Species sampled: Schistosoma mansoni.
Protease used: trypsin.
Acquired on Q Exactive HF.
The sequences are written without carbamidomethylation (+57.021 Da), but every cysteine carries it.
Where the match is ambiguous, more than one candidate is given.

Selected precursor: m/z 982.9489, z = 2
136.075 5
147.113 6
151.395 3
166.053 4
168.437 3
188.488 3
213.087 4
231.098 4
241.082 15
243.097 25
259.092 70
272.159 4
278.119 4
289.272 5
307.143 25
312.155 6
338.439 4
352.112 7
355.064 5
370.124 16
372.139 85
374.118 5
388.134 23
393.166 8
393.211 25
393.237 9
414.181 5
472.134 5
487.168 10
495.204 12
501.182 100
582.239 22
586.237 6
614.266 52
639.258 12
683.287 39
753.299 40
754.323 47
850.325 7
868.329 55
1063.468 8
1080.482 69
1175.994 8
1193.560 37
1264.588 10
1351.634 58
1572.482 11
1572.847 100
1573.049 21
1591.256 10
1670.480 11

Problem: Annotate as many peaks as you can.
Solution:
y1 147.11
y2 307.14
y4 495.20
y5 582.24
y6 639.26
y7 753.30
y8 868.33
y10 1080.48
y11 1193.56
y13 1351.63
b2 243.10
b3 372.14
b4 501.18
b5 614.27
y8-H2O 850.33
b6-H2O 683.29
b7-H2O 754.32
EE-CO internal 231.10
EE-H2O internal 241.08
EE internal 259.09
ISA internal 272.16
EEE-H2O internal 370.12
EEE internal 388.13

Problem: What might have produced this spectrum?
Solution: [+42.0106]-AEEEISALVIDNGSGMCK
Confidence: confident

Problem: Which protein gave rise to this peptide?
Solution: Actin (A0A3Q0KUT3), residues 2 to 19.

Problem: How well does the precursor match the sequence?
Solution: -1.8 ppm, based on a calculated m/z of 982.9506.

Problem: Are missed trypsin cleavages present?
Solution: Count: 0.

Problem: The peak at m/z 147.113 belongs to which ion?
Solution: m/z 147.113 is identified as y1, representing the last residue (K), charge 1+.